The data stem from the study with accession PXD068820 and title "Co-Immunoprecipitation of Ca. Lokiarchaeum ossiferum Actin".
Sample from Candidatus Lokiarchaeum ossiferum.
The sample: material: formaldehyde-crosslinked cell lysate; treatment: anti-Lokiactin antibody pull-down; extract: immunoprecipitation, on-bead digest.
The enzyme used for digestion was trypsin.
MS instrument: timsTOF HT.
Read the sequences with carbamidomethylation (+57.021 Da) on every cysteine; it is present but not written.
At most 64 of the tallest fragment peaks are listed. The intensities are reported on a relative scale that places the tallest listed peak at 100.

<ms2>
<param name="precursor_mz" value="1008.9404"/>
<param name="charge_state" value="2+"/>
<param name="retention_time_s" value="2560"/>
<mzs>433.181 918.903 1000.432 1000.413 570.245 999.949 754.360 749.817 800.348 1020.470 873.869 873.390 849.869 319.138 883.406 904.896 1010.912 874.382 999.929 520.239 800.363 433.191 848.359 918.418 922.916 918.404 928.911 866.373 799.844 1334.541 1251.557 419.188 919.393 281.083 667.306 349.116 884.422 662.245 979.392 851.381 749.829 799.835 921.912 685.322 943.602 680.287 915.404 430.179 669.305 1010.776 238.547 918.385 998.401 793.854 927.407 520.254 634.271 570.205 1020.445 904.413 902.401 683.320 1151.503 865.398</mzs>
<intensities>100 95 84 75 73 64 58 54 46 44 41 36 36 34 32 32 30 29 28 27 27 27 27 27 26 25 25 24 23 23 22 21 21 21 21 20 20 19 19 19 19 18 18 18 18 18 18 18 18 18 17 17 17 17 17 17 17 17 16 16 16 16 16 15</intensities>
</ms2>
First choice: GDVFTCSVMHEALHNHY
Posterior probability: 99%
Lower-ranked matches: none
Calculated mass: 2015.8618 Da
Precursor mass error: +2.2 ppm
Share of listed intensity explained: 44%
Bonds covered: 14 of 16
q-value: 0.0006
Neutral mass: 2015.866 Da
Order not fixed by the main ion series: G1-D2, S7-V8
Peak assignments:
319.138 y2
433.181 y3
570.245 y4
683.320 y5
754.360 y6
883.406 y7
1020.470 y8
1151.503 y9
669.305 y11 2+
799.844 y13 2+
873.390 y14 2+
922.916 y15 2+
419.188 b4
520.239 b5
866.373 b8
1334.541 b12
849.869 b15 2+
918.404 b16 2+
865.398 y7-H2O
848.359 b8-H2O
979.392 b9-H2O
999.929 precursor-H2O 2+
1000.432 precursor-NH3 2+
349.116 internal TCS